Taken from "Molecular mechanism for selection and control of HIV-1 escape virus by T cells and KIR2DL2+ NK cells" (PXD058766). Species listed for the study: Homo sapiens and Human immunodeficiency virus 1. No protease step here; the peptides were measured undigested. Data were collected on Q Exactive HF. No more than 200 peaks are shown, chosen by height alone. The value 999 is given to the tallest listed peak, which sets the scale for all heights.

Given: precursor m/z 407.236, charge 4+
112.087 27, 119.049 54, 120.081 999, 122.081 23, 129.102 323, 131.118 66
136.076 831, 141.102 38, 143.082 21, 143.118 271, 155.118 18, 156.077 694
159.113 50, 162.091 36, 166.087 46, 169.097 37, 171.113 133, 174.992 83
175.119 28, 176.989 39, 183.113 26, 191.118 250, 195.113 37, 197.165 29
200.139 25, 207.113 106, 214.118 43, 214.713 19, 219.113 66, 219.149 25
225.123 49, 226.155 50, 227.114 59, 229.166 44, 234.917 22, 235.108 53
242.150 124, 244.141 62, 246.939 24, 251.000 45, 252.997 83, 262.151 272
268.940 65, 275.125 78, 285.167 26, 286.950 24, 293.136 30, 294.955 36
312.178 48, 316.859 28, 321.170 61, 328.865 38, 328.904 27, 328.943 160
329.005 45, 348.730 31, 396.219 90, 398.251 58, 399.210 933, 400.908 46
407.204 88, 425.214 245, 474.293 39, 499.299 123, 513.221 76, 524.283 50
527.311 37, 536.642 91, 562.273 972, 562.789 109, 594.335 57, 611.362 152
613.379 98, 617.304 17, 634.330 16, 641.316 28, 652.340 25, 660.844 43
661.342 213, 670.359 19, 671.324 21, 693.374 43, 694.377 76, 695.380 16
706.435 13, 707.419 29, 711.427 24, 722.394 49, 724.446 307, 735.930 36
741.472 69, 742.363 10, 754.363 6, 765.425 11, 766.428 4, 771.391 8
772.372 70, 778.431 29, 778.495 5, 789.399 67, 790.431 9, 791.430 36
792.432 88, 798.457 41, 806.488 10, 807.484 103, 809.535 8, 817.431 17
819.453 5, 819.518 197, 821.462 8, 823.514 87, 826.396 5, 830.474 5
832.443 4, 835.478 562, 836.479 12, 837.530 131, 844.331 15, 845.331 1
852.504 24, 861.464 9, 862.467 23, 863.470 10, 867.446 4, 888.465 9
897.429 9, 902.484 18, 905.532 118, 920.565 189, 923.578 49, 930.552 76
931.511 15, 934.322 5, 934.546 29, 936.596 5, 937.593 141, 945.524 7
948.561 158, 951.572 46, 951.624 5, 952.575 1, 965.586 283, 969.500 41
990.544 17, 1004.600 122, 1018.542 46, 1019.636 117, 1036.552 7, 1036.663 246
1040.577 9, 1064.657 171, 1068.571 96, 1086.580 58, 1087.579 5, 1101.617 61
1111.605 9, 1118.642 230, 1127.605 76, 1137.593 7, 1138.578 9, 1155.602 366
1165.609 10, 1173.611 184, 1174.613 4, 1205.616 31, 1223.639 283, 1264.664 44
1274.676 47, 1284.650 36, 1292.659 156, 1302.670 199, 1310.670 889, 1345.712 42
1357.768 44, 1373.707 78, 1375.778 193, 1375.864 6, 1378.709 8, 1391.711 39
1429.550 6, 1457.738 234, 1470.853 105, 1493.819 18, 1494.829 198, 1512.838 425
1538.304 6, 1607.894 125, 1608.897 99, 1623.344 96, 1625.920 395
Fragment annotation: y_1 +H (156.077), y_2 +R (312.178), y_3 +S (399.210), y_4 +Y (562.273), y_5 +V (661.342), y_6 +Q (789.399), y_7 +I (902.484), y_12 (1512.838), b_2 +IQ (242.150), b_3 +R (398.251), b_4 +T (499.299), b_6 +PK (724.446), b_7 +I (837.530), b_8 +Q (965.586), b_9 +V (1064.657), b_12 +YSR (1470.853), b_12++ (735.930), y_6-H2O (771.391), y_6-NH3 (772.372), y_12-H2O (1494.829), b_2-NH3 (225.123), b_3-NH3++ (191.118), b_6-H2O (706.435), b_6-NH3 (707.419), b_7-H2O (819.518), b_8-NH3 (948.561), b_8-H2O++ (474.293), a_7 (809.535), a_8 (937.593), a_9 (1036.663), prec (1625.920), int(YSR) (407.204), imm. R-NH3 (112.087), imm. Y (136.076)
Putative peptide: IQRTPKIQVYSRH (99%)
Modified residues: none | Monoisotopic mass: 1624.9162 Da | Precursor neutral mass: 1624.915 Da